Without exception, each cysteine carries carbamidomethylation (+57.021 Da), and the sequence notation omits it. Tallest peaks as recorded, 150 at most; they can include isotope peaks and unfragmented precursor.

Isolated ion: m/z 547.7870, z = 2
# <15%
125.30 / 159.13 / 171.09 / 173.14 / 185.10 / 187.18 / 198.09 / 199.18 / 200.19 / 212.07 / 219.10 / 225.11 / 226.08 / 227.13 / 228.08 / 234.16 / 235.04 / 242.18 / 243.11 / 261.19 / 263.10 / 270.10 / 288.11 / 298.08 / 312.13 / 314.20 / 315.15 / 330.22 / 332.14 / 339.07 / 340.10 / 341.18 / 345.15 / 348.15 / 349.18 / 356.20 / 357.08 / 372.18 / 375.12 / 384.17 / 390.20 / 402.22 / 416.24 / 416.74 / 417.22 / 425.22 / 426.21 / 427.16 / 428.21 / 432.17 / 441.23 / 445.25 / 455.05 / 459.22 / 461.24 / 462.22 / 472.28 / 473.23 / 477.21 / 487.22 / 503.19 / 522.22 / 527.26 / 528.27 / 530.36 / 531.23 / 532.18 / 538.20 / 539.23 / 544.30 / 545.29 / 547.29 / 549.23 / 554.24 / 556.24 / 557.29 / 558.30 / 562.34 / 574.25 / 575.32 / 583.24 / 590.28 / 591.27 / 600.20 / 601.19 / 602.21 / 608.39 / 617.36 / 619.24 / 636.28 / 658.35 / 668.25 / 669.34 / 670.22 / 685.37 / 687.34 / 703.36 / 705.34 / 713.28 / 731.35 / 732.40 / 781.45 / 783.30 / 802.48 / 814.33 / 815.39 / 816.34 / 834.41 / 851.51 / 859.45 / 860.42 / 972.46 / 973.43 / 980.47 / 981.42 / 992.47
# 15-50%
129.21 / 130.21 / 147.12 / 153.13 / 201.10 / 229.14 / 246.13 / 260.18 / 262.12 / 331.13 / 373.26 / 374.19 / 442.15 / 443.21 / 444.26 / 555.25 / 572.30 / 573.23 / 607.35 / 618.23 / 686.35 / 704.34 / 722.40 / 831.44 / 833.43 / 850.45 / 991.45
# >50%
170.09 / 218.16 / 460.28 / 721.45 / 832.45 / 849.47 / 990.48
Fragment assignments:
147.12 → y1+
260.18 → y2+
373.26 → y3+
460.28 → y4+
607.35 → y5+
721.45 → y6+
849.47 → y7+
425.22 → y7++
980.47 → y8+
246.13 → b2+
242.18 → y2-H2O+
243.11 → y2-NH3+
703.36 → y6-H2O+
831.44 → y7-H2O+
832.45 → y7-NH3+
228.08 → b2-H2O+
229.14 → b2-NH3+
357.08 → b3-NH3+
618.23 → b5-NH3+
218.16 → a2+
704.34 → y6-NH3+ or b6-H2O+
461.24 → y4+ M+1
608.39 → y5+ M+1
619.24 → b5-NH3+ M+1
722.40 → y6+ M+1
833.43 → y7-NH3+ M+1
850.45 → y7+ M+1
Proposed sequence: NMQNFSLLK
Confidence: very strong
Elemental formula: C48H79N13O14S
Mass error: +0.4 ppm
Bonds covered: 8 of 8
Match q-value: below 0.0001
From protein: 3-deoxy-D-arabinoheptulosonate-7-phosphate synthase (Tery_0171, Q11A11)
Species: Trichodesmium erythraeum
Observed mass: 1093.559 Da
Order not fixed by the main ion series: none

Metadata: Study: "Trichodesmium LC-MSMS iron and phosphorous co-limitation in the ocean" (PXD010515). Species of origin: Trichodesmium erythraeum IMS101. The sample: strain: IMS101. Peptides were produced with trypsin as the protease. The instrument in this experiment was Orbitrap Fusion. MS2 resolution: low (0.5 m/z tolerance).